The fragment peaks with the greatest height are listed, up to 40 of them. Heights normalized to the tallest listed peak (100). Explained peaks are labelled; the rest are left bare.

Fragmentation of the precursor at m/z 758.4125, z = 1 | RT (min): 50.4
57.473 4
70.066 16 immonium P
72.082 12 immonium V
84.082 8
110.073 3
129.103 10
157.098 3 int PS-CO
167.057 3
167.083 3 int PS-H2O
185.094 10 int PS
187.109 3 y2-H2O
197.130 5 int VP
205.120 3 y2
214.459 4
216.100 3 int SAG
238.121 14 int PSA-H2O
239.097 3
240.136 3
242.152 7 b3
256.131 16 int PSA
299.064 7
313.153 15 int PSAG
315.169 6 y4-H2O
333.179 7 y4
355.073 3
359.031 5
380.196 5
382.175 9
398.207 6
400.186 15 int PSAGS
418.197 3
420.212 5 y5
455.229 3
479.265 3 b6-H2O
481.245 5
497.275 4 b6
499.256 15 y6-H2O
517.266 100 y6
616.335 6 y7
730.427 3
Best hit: AAVPSAGSV
Match probability: 99%
Mods: none
Molecular formula: C32H55N9O12
Calculated monoisotopic mass: 757.3970 Da
Error: +10.8 ppm
Intensity explained: 76%
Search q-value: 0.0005
Protein match: Protein scribble homolog (SCRIB, Q14160)
Protein's organism: Homo sapiens
Precursor neutral mass: 757.405 Da
Stretches of unproven order: S8-V9

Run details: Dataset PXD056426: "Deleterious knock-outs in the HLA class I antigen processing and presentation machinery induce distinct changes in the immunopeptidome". The material is from Homo sapiens. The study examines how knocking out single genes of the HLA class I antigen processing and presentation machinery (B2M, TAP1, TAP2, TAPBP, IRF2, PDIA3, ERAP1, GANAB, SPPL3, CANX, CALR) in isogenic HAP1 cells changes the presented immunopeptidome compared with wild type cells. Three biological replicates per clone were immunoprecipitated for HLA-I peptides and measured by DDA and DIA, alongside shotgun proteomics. Sample conditions: strain: HAP1; material: cultured cells; extract: HLA class I immunopeptides (W6/32 immunoprecipitation). Protease treatment was omitted before the peptides were measured. Mass spectrometer: Q Exactive HF. Fragmentation method: HCD.